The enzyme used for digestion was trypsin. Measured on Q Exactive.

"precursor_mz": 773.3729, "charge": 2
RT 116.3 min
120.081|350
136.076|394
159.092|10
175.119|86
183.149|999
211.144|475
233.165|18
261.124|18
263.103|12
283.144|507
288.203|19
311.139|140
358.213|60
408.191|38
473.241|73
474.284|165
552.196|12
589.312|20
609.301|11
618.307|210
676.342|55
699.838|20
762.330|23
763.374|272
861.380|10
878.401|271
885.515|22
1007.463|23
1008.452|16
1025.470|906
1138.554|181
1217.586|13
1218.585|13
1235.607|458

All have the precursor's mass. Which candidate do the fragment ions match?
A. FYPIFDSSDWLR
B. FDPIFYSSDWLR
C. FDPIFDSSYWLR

A, namely FYPIFDSSDWLR. Matched b and y ions by option: 14 for A, 9 for B and 6 for C.

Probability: 0.99
Peak assignments: 120.08 (F immonium); 136.08 (Y immonium); 159.09 (W immonium); 175.12 (y1); 183.15 (internal PI-CO); 211.14 (internal PI); 261.12 (internal YP); 263.10 (internal FD); 283.14 (a2); 288.20 (y2); 311.14 (b2); 358.21 (internal PIF); 408.19 (b3); 473.24 (internal PIFD); 474.28 (y3); 589.31 (y4); 609.30 (y10-H2O++); 618.31 (y10++); 676.34 (y5); 699.84 (y11++); 763.37 (y6); 861.38 (y7-NH3); 878.40 (y7); 1007.46 (y8-H2O); 1008.45 (y8-NH3); 1025.47 (y8); 1138.55 (y9); 1217.59 (y10-H2O); 1218.59 (y10-NH3); 1235.61 (y10)